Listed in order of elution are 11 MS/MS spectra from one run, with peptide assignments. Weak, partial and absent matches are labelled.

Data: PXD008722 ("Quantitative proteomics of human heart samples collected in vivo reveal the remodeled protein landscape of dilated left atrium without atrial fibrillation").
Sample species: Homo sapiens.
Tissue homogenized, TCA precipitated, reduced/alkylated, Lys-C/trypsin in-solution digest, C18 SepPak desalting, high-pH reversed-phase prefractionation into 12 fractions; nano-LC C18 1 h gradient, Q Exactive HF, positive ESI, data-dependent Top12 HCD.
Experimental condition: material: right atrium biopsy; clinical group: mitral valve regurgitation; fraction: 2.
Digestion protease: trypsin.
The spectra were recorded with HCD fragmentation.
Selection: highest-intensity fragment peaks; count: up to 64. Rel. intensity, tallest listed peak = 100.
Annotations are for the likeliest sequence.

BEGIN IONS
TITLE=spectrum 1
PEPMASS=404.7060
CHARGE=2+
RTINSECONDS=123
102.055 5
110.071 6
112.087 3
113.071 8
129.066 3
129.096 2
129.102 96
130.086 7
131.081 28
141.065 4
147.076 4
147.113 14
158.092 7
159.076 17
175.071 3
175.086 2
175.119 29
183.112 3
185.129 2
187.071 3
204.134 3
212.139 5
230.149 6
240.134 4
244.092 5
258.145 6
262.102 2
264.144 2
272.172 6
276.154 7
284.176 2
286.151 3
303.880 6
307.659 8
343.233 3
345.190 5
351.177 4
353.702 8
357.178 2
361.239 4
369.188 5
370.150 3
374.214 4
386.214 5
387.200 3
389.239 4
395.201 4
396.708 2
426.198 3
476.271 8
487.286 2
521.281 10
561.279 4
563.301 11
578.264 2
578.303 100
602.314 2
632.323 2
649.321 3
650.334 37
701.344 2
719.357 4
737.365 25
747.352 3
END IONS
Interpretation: none found

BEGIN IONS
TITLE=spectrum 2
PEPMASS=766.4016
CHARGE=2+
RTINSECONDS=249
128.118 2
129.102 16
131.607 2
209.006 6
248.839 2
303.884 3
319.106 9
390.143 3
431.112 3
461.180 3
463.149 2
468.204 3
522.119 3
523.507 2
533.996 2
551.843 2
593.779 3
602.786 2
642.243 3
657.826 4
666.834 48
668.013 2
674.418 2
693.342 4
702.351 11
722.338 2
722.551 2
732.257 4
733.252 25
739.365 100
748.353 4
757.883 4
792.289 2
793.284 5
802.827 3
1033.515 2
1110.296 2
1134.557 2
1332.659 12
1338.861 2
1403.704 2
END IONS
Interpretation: no peptide assigned

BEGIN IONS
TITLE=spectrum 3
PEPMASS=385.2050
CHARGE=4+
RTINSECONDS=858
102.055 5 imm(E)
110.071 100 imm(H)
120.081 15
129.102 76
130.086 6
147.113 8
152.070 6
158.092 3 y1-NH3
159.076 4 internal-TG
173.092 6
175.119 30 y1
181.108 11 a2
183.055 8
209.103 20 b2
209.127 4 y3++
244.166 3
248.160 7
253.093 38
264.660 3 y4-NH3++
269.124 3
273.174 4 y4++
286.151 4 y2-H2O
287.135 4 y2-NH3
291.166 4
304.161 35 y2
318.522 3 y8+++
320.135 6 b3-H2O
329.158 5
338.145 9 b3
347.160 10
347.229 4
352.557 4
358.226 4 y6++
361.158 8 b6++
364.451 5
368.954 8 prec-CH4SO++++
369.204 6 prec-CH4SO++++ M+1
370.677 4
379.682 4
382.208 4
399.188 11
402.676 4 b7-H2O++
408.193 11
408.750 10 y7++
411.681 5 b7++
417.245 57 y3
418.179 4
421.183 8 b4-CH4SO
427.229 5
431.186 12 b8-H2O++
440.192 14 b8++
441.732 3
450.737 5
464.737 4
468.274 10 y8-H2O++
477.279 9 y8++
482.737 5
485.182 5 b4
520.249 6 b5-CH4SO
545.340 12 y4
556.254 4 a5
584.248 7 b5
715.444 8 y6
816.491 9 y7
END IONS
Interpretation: HAEM(+15.99)VHTGLKLER via the M+1 peak (0.90)
PTMs: oxidation on M4 | Theoretical neutral mass: 1535.7878 Da | Cleavages seen: 11 of 12

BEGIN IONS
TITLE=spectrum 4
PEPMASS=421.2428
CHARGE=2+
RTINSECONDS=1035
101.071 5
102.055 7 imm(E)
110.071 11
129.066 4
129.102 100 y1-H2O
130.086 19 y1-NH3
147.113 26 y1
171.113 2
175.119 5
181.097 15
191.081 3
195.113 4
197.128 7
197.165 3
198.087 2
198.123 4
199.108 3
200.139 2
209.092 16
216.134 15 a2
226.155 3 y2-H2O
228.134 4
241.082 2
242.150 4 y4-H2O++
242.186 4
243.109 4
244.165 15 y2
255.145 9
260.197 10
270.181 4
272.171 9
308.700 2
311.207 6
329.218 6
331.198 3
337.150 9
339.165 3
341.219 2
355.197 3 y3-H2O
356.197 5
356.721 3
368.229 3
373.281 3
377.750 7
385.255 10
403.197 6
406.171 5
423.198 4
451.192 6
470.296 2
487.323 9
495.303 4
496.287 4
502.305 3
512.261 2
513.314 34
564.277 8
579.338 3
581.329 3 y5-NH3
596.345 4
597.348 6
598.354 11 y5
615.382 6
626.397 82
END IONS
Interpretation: KDPKEPK (0.30) or QNPELLK (0.05) or anything else (0.65)
Another sequence also explains some of the peaks.

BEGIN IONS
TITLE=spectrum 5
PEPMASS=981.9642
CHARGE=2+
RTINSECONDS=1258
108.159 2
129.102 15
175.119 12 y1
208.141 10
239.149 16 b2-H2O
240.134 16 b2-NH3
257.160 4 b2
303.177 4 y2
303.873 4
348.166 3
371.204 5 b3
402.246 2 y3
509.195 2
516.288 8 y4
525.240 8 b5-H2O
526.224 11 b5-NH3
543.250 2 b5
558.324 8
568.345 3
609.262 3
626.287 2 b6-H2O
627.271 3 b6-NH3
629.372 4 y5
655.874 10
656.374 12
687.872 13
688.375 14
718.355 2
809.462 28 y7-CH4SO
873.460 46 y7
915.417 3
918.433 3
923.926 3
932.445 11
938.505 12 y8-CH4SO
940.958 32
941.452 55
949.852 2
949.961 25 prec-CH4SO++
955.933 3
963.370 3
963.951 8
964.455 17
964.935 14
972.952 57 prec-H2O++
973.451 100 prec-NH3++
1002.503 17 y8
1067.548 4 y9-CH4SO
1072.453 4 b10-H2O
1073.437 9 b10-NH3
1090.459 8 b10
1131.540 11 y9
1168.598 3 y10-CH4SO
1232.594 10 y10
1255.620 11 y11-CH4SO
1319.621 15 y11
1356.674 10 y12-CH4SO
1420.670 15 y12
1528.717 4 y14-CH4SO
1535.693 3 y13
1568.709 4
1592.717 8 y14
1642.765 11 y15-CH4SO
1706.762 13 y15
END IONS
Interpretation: QKNGDTSTEEPM(+15.99)LNVQR (0.99)
PTMs: oxidation on M12 | Theoretical neutral mass: 1961.9113 Da | Cleavages seen: 14 of 16

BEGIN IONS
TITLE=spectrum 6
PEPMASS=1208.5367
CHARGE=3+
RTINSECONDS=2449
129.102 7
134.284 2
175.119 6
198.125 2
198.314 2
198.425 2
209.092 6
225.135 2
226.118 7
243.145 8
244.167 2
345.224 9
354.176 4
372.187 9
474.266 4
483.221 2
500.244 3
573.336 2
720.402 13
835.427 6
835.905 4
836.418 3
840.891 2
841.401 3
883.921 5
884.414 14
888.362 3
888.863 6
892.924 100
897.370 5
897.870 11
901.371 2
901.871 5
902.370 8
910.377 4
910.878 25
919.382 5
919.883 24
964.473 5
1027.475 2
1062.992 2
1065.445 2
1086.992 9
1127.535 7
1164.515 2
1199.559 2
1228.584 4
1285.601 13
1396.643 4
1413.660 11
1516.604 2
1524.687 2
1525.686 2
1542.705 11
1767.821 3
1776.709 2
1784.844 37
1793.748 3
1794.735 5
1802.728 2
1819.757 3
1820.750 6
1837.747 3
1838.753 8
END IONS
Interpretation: none found

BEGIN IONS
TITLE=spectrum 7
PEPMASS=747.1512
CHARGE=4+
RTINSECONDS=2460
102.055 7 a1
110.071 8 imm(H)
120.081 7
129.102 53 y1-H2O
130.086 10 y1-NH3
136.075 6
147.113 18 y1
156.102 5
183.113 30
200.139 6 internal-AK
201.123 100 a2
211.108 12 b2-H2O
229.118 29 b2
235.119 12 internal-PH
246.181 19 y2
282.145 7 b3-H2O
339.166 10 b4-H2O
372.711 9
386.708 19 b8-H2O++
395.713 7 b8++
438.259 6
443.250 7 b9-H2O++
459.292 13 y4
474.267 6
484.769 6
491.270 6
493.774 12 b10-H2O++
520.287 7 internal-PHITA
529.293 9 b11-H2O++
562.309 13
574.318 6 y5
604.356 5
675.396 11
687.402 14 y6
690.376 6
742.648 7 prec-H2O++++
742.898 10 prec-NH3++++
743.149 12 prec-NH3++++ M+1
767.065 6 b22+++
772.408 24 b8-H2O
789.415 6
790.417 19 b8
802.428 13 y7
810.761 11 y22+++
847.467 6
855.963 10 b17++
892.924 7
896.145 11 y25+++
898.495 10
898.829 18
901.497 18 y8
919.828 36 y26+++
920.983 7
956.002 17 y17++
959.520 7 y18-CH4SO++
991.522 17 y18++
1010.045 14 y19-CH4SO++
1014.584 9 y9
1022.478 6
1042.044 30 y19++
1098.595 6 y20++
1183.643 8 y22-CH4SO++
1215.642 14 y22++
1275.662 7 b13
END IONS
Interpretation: EVAGAKPHITAAEGKLHNM(+15.99)IVDLDNVVK (0.99)
PTMs: oxidation on M19 | Theoretical neutral mass: 2984.5753 Da | Cleavages seen: 17 of 27

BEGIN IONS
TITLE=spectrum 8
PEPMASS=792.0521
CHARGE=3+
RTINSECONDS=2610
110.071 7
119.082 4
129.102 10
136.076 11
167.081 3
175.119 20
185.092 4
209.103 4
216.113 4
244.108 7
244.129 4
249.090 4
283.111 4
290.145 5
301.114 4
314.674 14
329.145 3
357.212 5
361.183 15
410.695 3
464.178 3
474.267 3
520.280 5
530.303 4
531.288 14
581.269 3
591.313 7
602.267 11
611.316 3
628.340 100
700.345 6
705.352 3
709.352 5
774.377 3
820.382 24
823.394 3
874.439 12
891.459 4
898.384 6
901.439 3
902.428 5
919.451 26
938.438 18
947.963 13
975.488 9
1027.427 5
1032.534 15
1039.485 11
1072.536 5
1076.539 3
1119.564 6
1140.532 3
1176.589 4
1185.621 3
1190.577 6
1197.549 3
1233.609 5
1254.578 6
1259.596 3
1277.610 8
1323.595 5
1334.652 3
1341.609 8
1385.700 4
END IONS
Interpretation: unknown

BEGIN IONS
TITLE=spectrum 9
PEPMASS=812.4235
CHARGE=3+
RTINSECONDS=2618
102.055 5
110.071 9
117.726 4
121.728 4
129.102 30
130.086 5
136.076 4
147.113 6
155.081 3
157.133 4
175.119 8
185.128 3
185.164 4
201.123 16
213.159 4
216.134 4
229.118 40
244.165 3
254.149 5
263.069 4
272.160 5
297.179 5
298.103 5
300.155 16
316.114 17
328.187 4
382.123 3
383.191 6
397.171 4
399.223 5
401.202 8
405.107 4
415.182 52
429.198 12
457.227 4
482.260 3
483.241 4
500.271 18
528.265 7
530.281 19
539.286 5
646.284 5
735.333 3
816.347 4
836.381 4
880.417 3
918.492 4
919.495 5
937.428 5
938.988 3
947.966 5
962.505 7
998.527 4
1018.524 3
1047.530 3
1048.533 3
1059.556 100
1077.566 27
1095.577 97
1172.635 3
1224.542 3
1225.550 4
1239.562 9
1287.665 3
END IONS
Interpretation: unidentified

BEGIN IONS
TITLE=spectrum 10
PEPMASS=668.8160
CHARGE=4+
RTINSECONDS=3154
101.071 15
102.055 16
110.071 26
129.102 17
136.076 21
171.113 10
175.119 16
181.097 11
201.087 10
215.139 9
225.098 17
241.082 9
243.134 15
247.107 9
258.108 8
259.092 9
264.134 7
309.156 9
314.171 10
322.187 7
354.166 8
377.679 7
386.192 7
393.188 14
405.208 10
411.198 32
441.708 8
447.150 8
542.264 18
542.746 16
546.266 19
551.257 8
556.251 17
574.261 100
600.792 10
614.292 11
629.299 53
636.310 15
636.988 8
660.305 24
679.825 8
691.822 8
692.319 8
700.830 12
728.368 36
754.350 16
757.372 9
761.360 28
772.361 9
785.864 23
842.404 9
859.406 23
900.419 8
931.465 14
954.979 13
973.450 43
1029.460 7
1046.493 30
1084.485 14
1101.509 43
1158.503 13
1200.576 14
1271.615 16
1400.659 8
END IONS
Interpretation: no confident match

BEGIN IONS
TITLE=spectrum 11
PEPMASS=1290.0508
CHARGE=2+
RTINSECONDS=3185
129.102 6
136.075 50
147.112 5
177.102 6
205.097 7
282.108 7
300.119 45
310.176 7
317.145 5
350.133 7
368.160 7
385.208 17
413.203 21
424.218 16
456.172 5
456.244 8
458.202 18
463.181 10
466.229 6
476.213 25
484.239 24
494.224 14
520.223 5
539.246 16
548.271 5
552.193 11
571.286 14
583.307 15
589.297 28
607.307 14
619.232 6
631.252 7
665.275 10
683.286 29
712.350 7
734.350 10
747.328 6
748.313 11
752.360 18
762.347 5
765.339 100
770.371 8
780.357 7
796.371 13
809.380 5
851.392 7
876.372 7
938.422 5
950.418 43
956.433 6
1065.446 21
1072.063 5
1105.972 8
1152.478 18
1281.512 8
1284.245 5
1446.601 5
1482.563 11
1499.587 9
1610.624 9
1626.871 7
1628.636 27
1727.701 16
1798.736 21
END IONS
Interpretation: none found